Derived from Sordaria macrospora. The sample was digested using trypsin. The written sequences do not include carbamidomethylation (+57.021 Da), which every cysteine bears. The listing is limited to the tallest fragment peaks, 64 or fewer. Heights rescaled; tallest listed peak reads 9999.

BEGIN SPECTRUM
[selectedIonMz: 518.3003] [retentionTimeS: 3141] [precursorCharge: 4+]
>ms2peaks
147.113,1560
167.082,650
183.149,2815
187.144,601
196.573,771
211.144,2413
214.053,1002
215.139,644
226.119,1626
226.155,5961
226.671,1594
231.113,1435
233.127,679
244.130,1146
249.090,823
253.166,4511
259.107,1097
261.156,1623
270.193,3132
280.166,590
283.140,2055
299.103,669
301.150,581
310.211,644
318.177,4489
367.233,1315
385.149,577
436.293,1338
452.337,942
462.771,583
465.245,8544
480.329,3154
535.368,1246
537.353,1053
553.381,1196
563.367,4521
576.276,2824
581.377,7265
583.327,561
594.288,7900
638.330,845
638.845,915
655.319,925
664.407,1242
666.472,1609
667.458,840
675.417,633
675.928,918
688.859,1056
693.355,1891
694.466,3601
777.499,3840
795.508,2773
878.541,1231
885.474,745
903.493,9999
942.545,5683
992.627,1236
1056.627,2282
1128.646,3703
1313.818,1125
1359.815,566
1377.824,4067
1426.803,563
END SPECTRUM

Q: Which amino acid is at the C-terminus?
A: That is lysine (K).

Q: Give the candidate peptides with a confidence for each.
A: LRPLTLTM[Oxidation]PKPLVEFGNK
Match confidence: 0.99

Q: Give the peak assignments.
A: 147.113: y1; 183.149: internal PL-CO; 187.144: internal LT-CO; 211.144: internal PL; 215.139: internal LT; 226.155: internal PK; 233.127: y4(2+); 244.130: y2-NH3; 249.090: internal TM[Oxidation]; 253.166: b2-NH3; 261.156: y2; 270.193: b2; 301.150: y3-NH3; 310.211: internal PLV; 318.177: y3; 436.293: internal PKPL; 452.337: a4; 462.771: b8-H2O(2+); 465.245: y4; 480.329: b4; 553.381: a5; 563.367: b5-H2O; 576.276: y5-H2O; 581.377: b5; 594.288: y5; 664.407: internal PKPLVE; 693.355: y6; 694.466: b6; 777.499: b7-H2O; 795.508: b7; 878.541: b8-CH4SO; 885.474: y8-H2O; 903.493: y8; 942.545: b8; 1128.646: y10; 1359.815: b12-H2O; 1377.824: b12

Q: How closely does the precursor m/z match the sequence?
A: Since the calculated m/z is 518.3000, the error works out to +0.7 ppm.

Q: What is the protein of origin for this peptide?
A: Mannose-1-phosphate guanyltransferase (SMACR_07928, A0A8S8ZBS7), residues 14 to 31.

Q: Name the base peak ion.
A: The signal at m/z 903.493 corresponds to y8, namely the last 8 residues (PLVEFGNK), charge 1+.